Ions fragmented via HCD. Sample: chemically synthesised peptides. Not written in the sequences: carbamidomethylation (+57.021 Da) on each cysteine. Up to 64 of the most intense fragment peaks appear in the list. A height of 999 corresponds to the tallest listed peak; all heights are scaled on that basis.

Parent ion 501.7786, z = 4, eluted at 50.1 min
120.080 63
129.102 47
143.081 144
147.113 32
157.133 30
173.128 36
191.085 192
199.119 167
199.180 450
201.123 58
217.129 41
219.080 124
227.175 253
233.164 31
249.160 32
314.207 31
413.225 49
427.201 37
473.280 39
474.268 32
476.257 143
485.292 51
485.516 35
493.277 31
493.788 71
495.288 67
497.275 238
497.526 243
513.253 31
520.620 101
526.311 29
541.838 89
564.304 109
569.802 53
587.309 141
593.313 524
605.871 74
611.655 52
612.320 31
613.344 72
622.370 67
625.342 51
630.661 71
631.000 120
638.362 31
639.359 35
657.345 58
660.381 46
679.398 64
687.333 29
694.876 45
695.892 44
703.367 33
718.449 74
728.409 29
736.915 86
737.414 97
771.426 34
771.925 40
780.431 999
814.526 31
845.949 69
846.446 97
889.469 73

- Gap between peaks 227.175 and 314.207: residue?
  The separation is 87.032, consistent with serine (S) at residue mass 87.032.

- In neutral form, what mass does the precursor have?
  Taking the proton mass 1.00728 off the m/z and then multiplying by 4 gives 2003.085 Da.

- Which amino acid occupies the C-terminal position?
  Arginine, R.

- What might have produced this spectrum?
  LLSMSDFQILKTTLTHR, probability 0.99

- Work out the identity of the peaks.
  120.080 (Imm-F); 173.128 (int. LS-CO); 191.085 (int. SM-CO); 199.180 (a2); 201.123 (int. LS); 219.080 (int. SM); 227.175 (b2); 314.207 (b3); 413.225 (y3); 485.292 (y8++); 497.275 (p-H2O++++); 497.526 (p-NH3++++); 520.620 (y13+++); 526.311 (y4); 541.838 (y9++); 564.304 (y14+++); 593.313 (y15+++); 605.871 (y10++); 631.000 (y16+++); 679.398 (y11++); 728.409 (y6); 736.915 (y12++); 737.414 (y12++ 13C); 771.426 (y13-H2O++); 771.925 (y13-NH3++); 780.431 (y13++); 845.949 (y14++); 846.446 (y14++ 13C); 889.469 (y15++)

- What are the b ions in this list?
  b2 and b3.